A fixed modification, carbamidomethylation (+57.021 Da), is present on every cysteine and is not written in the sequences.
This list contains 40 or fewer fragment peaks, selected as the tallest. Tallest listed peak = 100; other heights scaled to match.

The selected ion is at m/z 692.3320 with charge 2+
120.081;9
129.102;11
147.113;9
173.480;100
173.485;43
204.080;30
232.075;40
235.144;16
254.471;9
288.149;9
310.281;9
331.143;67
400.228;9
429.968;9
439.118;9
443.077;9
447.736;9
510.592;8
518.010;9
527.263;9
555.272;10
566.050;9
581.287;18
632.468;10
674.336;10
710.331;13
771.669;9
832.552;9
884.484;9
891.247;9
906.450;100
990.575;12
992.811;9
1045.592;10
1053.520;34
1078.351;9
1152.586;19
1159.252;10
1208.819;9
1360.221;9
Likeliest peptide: CAVFPVEFVCR
Assignment confidence: 0.99
Formula: C62H94N16O16S2
Intensity explained: 47%
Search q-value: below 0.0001
Protein: Phosphoribosylaminoimidazole-succinocarboxamide synthase, chloroplastic (CHLRE_03g202113v5, A8JBQ5)
Location: 146-156
Identified fragments: imm(F) at 120.081, a2 at 204.080, b2 at 232.075, b3 at 331.143, y8++ at 527.263, y4 at 581.287, b6 at 674.336, y5 at 710.331, y7 at 906.450, y8 at 1053.520, y9 at 1152.586

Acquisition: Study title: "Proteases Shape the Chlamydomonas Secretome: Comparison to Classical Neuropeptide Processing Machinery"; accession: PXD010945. Origin (species): Chlamydomonas reinhardtii. Conditions of this sample: material: soluble secretome of mating gametes; extract: SDS-PAGE gel slice, tryptic digest. Protease for the digest: trypsin. The peptide ions were fragmented by HCD; the mass spectrometer was Orbitrap Fusion.